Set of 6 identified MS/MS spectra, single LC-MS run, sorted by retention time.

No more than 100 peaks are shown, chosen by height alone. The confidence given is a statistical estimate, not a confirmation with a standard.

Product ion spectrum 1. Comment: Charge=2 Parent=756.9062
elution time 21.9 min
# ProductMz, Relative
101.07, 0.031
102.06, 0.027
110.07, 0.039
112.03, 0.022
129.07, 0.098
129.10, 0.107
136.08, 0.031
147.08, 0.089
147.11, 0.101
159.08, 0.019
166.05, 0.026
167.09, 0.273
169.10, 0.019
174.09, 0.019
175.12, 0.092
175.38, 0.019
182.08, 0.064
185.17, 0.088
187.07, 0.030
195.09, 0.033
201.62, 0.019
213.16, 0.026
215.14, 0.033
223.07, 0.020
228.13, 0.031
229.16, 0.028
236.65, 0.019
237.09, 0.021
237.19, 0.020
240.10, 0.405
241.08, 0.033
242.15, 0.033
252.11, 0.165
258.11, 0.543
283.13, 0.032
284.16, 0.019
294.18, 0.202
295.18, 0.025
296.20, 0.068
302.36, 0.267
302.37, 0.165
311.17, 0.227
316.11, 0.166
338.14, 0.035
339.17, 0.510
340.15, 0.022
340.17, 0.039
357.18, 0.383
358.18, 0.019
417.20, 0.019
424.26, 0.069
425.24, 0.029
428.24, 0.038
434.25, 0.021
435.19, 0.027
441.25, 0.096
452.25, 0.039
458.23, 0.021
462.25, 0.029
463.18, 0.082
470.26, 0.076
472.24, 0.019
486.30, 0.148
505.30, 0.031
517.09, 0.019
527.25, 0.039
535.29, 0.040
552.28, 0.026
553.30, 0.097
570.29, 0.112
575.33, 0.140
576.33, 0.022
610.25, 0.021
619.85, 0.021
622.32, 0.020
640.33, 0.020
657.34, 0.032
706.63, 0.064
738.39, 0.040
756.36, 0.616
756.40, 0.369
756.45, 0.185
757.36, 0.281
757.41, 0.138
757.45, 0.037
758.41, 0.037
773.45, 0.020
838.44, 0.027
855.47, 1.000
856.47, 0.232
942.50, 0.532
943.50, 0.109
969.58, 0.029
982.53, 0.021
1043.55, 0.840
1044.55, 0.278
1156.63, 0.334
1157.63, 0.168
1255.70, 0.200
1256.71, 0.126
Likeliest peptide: EQVITSPGNTPITR
Confidence: 99%
Explained peaks:
m/z 101.07: imm Q
m/z 102.06: a1
m/z 175.12: y1
m/z 185.17: int VI-CO
m/z 213.16: int VI
m/z 215.14: int IT
m/z 228.13: int QV
m/z 240.10: b2-H2O
m/z 241.08: b2-NH3
m/z 258.11: b2
m/z 339.17: b3-H2O
m/z 340.15: b3-NH3
m/z 340.17: b3-H2O isotope
m/z 357.18: b3
m/z 358.18: b3 isotope
m/z 428.24: y8++
m/z 452.25: b4-H2O
m/z 470.26: b4
m/z 486.30: y4
m/z 553.30: b5-H2O
m/z 640.33: b6-H2O
m/z 838.44: y8-NH3
m/z 855.47: y8
m/z 856.47: y8 isotope
m/z 942.50: y9
m/z 943.50: y9 isotope
m/z 1043.55: y10
m/z 1044.55: y10 isotope
m/z 1156.63: y11
m/z 1157.63: y11 isotope
m/z 1255.70: y12
m/z 1256.71: y12 isotope

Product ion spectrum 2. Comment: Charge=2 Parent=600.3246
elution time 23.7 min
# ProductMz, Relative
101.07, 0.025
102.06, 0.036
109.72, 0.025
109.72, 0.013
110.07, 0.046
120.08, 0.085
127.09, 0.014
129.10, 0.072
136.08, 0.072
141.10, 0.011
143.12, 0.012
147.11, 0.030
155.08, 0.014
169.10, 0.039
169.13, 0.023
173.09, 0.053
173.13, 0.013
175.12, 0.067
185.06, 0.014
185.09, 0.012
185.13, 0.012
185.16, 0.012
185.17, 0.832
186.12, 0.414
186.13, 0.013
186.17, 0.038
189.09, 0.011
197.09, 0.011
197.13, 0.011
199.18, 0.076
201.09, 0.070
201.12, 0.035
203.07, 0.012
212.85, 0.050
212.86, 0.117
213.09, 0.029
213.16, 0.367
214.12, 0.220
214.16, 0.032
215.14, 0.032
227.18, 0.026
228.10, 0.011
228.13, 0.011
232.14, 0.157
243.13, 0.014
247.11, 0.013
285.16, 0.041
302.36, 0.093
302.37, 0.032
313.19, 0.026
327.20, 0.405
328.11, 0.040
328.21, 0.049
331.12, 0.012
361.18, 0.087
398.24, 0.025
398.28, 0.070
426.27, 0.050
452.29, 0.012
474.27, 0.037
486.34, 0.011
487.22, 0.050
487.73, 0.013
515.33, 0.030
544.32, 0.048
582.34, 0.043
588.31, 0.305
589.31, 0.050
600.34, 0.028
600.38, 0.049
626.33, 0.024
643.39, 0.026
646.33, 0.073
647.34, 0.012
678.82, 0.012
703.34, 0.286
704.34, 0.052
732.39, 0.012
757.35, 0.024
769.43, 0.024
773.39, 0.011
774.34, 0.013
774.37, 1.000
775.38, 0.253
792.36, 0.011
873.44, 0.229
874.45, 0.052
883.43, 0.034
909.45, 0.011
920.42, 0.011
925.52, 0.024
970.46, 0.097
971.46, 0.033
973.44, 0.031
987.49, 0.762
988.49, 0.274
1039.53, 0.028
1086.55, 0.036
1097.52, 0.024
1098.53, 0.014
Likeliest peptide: LVNVAN[Deamidated]NIEGR
Confidence: 98%
Explained peaks:
m/z 102.06: imm E
m/z 175.12: y1
m/z 185.17: a2
m/z 186.12: int VN-CO
m/z 186.17: a2 isotope
m/z 213.16: b2
m/z 214.12: int VN
m/z 214.16: b2 isotope
m/z 215.14: int IE-CO
m/z 228.13: int NI
m/z 232.14: y2
m/z 243.13: int IE
m/z 285.16: int NVA
m/z 313.19: int VNV
m/z 327.20: b3
m/z 328.21: b3 isotope
m/z 361.18: y3
m/z 398.28: a4
m/z 426.27: b4
m/z 474.27: y4
m/z 588.31: y5
m/z 589.31: y5 isotope
m/z 703.34: y6
m/z 704.34: y6 isotope
m/z 757.35: y7-NH3
m/z 774.37: y7
m/z 775.38: y7 isotope
m/z 873.44: y8
m/z 874.45: y8 isotope
m/z 970.46: y9-NH3
m/z 971.46: y9-NH3 isotope
m/z 987.49: y9
m/z 988.49: y9 isotope
m/z 1086.55: y10

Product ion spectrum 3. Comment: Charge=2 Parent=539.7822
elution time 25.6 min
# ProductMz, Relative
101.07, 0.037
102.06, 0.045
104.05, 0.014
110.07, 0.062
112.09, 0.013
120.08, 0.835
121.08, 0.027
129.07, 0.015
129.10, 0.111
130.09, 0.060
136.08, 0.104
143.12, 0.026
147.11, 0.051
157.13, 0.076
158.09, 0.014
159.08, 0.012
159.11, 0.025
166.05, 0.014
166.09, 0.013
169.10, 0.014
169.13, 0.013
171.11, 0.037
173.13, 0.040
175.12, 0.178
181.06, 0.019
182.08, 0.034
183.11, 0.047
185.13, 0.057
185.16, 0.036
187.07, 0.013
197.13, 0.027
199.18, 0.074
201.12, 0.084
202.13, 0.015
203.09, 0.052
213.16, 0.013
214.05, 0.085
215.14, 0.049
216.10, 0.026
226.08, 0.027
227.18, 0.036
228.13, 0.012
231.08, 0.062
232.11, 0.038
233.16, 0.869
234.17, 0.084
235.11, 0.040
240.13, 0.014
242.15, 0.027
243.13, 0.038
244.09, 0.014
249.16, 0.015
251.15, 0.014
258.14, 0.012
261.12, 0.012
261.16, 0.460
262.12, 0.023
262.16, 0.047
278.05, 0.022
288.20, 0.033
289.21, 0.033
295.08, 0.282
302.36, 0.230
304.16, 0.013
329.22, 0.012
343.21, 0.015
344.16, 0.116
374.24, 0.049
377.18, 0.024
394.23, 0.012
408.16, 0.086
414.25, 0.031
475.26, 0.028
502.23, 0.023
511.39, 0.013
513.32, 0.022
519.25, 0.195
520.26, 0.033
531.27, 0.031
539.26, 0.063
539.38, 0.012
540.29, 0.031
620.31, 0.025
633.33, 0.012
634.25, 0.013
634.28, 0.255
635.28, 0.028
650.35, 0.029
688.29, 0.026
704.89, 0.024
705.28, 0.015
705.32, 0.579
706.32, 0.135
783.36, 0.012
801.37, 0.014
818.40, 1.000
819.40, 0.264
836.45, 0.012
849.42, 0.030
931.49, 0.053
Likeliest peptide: FLLADNTER
Confidence: 99%
Explained peaks:
m/z 102.06: imm E
m/z 112.09: imm R-NH3
m/z 120.08: imm F
m/z 121.08: imm F isotope
m/z 157.13: int LA-CO
m/z 158.09: y1-NH3
m/z 159.08: int AD-CO
m/z 175.12: y1
m/z 185.13: int LA
m/z 187.07: int AD
m/z 199.18: int LL-CO
m/z 216.10: int NT
m/z 227.18: int LL
m/z 233.16: a2
m/z 234.17: a2 isotope
m/z 261.16: b2
m/z 262.16: b2 isotope
m/z 304.16: y2
m/z 374.24: b3
m/z 502.23: y4-NH3
m/z 519.25: y4
m/z 520.26: y4 isotope
m/z 531.27: p-NH3++
m/z 634.28: y5
m/z 635.28: y5 isotope
m/z 688.29: y6-NH3
m/z 705.32: y6
m/z 706.32: y6 isotope
m/z 801.37: y7-NH3
m/z 818.40: y7
m/z 819.40: y7 isotope
m/z 931.49: y8

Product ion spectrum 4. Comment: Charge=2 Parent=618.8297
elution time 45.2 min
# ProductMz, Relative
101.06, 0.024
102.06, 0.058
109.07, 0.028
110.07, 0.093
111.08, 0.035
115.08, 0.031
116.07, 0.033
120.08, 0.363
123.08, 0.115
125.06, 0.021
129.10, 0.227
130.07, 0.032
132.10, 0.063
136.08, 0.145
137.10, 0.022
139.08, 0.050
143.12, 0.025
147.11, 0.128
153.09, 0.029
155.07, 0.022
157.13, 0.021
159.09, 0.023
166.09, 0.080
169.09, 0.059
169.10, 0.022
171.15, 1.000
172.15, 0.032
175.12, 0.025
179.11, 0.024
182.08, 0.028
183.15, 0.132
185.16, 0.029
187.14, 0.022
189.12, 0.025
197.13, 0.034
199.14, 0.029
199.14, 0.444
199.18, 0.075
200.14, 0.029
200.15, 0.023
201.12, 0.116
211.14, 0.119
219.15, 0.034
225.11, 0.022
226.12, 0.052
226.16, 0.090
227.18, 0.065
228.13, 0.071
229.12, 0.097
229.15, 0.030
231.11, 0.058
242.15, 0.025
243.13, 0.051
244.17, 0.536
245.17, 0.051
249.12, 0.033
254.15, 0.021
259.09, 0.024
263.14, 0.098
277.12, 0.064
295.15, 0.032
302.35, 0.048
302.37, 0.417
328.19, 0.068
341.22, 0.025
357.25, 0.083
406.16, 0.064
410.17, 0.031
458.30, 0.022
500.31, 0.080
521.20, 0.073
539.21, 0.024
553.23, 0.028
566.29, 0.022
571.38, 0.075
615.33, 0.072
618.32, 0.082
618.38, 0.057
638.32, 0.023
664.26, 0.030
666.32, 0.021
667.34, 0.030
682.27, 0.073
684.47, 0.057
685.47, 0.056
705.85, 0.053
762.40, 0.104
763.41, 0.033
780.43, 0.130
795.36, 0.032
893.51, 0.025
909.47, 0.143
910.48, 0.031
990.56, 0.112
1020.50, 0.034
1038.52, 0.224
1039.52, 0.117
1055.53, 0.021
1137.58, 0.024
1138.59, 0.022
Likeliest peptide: VVEFFDE[Methyl]LPK
Confidence: 90%
Explained peaks:
m/z 102.06: imm E
m/z 120.08: imm F
m/z 129.10: y1-H2O
m/z 147.11: y1
m/z 171.15: a2
m/z 172.15: a2 isotope
m/z 183.15: int LP-CO
m/z 199.14: b2
m/z 200.15: b2 isotope
m/z 201.12: int VE-CO
m/z 211.14: int LP
m/z 226.16: y2-H2O
m/z 229.12: int VE
m/z 244.17: y2
m/z 245.17: y2 isotope
m/z 249.12: int EF-CO
m/z 259.09: int DE[Methyl]
m/z 277.12: int EF
m/z 328.19: b3
m/z 357.25: y3
m/z 406.16: int FDE[Methyl]
m/z 410.17: int FFD
m/z 500.31: y4
m/z 539.21: int EFFD
m/z 553.23: int FFDE[Methyl]
m/z 615.33: y5
m/z 762.40: y6
m/z 763.41: y6 isotope
m/z 909.47: y7
m/z 910.48: y7 isotope
m/z 1020.50: y8-H2O
m/z 1038.52: y8
m/z 1039.52: y8 isotope
m/z 1137.58: y9
m/z 1138.59: y9 isotope

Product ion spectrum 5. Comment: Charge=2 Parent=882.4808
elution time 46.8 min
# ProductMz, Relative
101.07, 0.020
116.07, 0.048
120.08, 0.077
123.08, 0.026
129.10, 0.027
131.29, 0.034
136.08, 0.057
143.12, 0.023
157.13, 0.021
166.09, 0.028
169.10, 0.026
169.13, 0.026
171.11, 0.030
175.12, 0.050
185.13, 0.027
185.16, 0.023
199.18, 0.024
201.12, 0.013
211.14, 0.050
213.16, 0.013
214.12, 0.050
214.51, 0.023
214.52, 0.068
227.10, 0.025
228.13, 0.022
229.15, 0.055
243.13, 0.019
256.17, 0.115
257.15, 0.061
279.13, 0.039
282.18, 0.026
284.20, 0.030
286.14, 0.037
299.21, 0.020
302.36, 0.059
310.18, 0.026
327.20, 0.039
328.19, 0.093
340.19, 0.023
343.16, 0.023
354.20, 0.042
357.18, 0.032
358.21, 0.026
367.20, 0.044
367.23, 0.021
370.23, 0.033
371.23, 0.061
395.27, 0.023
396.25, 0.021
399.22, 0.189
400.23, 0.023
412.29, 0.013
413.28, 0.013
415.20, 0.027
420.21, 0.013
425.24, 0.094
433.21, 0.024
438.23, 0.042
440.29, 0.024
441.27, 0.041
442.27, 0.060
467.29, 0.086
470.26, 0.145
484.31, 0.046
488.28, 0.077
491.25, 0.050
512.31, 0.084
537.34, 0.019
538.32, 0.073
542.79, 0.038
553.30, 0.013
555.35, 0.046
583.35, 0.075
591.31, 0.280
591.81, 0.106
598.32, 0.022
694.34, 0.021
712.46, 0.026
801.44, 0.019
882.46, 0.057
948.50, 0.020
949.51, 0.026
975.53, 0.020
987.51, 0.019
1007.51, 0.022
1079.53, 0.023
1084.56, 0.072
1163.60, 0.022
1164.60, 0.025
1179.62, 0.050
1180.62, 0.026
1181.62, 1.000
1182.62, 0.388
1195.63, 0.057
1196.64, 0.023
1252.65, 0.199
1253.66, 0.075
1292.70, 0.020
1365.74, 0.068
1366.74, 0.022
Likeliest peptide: AALE[Methyl]LAPPELAADIAER
Confidence: 90%
Explained peaks:
m/z 157.13: int AL-CO
m/z 169.10: int AP
m/z 175.12: y1
m/z 185.13: int AL
m/z 227.10: int PE
m/z 229.15: int LE[Methyl]-CO
m/z 243.13: int EL
m/z 256.17: b3
m/z 257.15: int LE[Methyl]
m/z 282.18: int LAP
m/z 310.18: int ALE[Methyl]-H2O
m/z 328.19: int ALE[Methyl]
m/z 340.19: int PEL
m/z 370.23: int LE[Methyl]L
m/z 371.23: a4
m/z 399.22: b4
m/z 400.23: b4 isotope
m/z 425.24: int E[Methyl]LAP
m/z 441.27: int ALE[Methyl]L
m/z 484.31: a5
m/z 488.28: y4
m/z 512.31: b5
m/z 542.79: y10++
m/z 555.35: a6
m/z 583.35: b6
m/z 591.31: y11++
m/z 591.81: y11++ isotope
m/z 987.51: y9
m/z 1084.56: y10
m/z 1163.60: y11-H2O
m/z 1164.60: y11-NH3
m/z 1181.62: y11
m/z 1182.62: y11 isotope
m/z 1252.65: y12
m/z 1253.66: y12 isotope
m/z 1365.74: y13
m/z 1366.74: y13 isotope

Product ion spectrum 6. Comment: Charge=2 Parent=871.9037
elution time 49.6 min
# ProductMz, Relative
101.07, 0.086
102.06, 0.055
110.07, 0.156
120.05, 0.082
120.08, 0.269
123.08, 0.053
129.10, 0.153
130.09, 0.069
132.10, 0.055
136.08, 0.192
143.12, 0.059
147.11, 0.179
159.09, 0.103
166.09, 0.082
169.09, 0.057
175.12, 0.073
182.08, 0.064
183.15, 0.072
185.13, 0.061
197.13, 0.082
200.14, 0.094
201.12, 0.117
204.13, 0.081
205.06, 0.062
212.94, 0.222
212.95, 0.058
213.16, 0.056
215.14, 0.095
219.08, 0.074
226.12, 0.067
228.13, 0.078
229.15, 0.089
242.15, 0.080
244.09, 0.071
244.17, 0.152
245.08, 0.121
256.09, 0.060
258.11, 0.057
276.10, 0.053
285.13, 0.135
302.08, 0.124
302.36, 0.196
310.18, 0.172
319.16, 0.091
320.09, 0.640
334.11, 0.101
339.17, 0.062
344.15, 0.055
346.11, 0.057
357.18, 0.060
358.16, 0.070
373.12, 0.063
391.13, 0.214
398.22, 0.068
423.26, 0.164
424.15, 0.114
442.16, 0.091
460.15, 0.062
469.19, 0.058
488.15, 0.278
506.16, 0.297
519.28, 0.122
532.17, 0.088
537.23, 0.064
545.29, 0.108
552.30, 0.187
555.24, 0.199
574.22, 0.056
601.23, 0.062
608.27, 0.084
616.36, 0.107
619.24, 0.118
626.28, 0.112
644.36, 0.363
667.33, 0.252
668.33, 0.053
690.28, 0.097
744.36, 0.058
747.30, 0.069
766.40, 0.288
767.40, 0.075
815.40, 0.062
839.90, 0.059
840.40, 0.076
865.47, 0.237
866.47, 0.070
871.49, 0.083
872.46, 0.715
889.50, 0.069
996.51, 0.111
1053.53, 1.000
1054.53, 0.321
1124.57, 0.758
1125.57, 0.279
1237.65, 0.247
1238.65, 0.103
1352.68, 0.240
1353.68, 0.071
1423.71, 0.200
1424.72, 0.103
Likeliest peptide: DGM[Oxidation]ADLAGMVVDELYK
Confidence: 99%
Explained peaks:
m/z 102.06: imm E
m/z 129.10: y1-H2O
m/z 130.09: y1-NH3
m/z 136.08: imm Y
m/z 147.11: y1
m/z 185.13: int LA
m/z 205.06: int GM[Oxidation]
m/z 219.08: int M[Oxidation]A
m/z 242.15: int LAG
m/z 245.08: int DE
m/z 256.09: b3-CH4SO
m/z 276.10: int GM[Oxidation]A
m/z 302.08: b3-H2O
m/z 310.18: y2
m/z 320.09: b3
m/z 334.11: int M[Oxidation]AD
m/z 344.15: int VDE
m/z 357.18: int DLAG
m/z 358.16: int DEL
m/z 373.12: b4-H2O
m/z 391.13: b4
m/z 423.26: y3
m/z 442.16: b5-CH4SO
m/z 488.15: b5-H2O
m/z 506.16: b5
m/z 552.30: y4
m/z 555.24: b6-CH4SO
m/z 601.23: b6-H2O
m/z 619.24: b6
m/z 626.28: b7-CH4SO
m/z 667.33: y5
m/z 668.33: y5 isotope
m/z 690.28: b7
m/z 747.30: b8
m/z 766.40: y6
m/z 767.40: y6 isotope
m/z 839.90: p-CH4SO++
m/z 840.40: p-CH4SO++ isotope
m/z 865.47: y7
m/z 866.47: y7 isotope
m/z 996.51: y8
m/z 1053.53: y9
m/z 1054.53: y9 isotope
m/z 1124.57: y10
m/z 1125.57: y10 isotope
m/z 1237.65: y11
m/z 1238.65: y11 isotope
m/z 1352.68: y12
m/z 1353.68: y12 isotope
m/z 1423.71: y13
m/z 1424.72: y13 isotope

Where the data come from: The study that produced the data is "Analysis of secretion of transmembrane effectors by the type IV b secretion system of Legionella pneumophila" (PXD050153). Species of origin: Legionella pneumophila. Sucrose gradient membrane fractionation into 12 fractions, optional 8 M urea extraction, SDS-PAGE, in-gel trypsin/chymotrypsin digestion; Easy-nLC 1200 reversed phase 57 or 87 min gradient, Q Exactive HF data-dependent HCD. The proteins had been digested by trypsin. The data were collected using HCD fragmentation.